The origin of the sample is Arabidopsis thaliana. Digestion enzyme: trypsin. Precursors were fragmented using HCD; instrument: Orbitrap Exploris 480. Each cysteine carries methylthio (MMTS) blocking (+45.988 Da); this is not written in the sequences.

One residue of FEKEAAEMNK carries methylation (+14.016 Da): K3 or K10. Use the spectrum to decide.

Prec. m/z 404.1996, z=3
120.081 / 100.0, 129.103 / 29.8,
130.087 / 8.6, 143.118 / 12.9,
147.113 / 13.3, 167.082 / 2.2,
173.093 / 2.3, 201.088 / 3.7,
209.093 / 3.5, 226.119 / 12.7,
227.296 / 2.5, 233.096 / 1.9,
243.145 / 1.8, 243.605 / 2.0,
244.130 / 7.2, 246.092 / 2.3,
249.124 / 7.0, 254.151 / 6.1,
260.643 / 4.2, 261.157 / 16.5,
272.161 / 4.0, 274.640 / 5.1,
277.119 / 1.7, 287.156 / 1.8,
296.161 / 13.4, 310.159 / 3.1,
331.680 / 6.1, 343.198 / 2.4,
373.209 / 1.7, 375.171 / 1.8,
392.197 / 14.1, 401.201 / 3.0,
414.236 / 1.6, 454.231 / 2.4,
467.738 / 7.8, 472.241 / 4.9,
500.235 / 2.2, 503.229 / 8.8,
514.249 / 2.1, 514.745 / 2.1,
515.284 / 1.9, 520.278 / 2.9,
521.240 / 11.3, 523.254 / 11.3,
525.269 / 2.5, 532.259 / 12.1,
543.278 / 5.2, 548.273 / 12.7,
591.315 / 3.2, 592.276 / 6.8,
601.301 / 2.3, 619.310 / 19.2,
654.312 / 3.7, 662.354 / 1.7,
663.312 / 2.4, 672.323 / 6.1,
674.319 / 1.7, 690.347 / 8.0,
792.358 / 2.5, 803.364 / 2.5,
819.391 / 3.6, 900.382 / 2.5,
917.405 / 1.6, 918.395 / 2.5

Evidence: y2 at 261.157, y3 at 392.197 and b5 at 619.310. Fits K3. Does not fit K10. K3 is the site: FEK[+14.0157]EAAEMNK.

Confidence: probable, 85%
Ion assignments: imm(F) = 120.081, y1-18 = 129.103, b5 = 619.310, y2 = 261.157, y3 = 392.197, y1 = 147.113, b4 = 548.273, y9^2 = 532.259, y9-18^2 = 523.254, y4 = 521.240, y4-18 = 503.229, y1-17 = 130.087, b6 = 690.347, y8^2 = 467.738, y2-17 = 244.130, a2 = 249.124, y5 = 592.276, internal-EK[+14.0157]-18 = 254.151, b4^2 = 274.640, internal-EK[+14.0157]EA = 472.241, internal-EK[+14.0157] = 272.161, internal-EA = 201.088, b7 = 819.391, a5 = 591.315, b5^2 = 310.159, a4 = 520.278, y7 = 792.358, y6 = 663.312, internal-K[+14.0157]EA = 343.198, internal-MN = 246.092, internal-EA-28 = 173.093, b5-18 = 601.301, y3-17 = 375.171, y2-18 = 243.145, a6 = 662.354, b2 = 277.119, internal-K[+14.0157]EAA = 414.236